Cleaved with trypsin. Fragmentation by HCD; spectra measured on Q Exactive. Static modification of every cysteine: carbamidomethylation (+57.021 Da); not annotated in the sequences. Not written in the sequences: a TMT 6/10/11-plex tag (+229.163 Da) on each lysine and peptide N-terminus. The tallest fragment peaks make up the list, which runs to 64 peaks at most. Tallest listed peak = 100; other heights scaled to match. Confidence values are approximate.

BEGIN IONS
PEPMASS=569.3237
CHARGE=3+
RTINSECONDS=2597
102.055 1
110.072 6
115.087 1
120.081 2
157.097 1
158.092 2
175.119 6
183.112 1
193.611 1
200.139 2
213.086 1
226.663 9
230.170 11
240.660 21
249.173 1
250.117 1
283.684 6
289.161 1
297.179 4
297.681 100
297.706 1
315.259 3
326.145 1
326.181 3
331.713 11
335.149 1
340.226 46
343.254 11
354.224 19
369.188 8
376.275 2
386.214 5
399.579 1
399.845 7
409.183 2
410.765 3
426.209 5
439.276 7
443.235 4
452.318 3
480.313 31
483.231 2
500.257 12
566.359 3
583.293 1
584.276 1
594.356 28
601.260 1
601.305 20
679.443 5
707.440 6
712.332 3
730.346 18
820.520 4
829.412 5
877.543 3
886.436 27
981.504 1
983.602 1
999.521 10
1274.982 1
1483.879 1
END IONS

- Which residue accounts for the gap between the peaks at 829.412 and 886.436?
  The difference is 57.024, which corresponds to glycine (G), residue mass 57.021.

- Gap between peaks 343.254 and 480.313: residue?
  The match is histidine (H): gap 137.059, residue mass 137.059.

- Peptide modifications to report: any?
  Modifications to report: none.

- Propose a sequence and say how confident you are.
  LHNILGVETGGPGGR - 99%

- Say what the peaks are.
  [(102.055, "immonium E"), (110.072, "immonium H"), (157.097, "int GV"), (158.092, "y1-NH3"), (175.119, "y1"), (193.611, "y4 2+"), (230.170, "cleaved tag"), (240.660, "b2 2+"), (289.161, "y3"), (297.681, "b3 2+"), (315.259, "a1"), (343.254, "b1"), (354.224, "b4 2+"), (369.188, "y4-NH3"), (386.214, "y4"), (410.765, "b5 2+"), (426.209, "y5-NH3"), (439.276, "b6 2+"), (443.235, "y5"), (452.318, "a2"), (480.313, "b2"), (483.231, "y6-NH3"), (500.257, "y6"), (566.359, "a3"), (583.293, "y7-H2O"), (584.276, "y7-NH3"), (594.356, "b3"), (601.305, "y7"), (679.443, "a4"), (707.440, "b4"), (712.332, "y8-H2O"), (730.346, "y8"), (820.520, "b5"), (829.412, "y9"), (877.543, "b6"), (886.436, "y10"), (981.504, "y11-H2O"), (999.521, "y11")]

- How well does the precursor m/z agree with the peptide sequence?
  Error in ppm: +1.1 (calculated m/z 569.3231).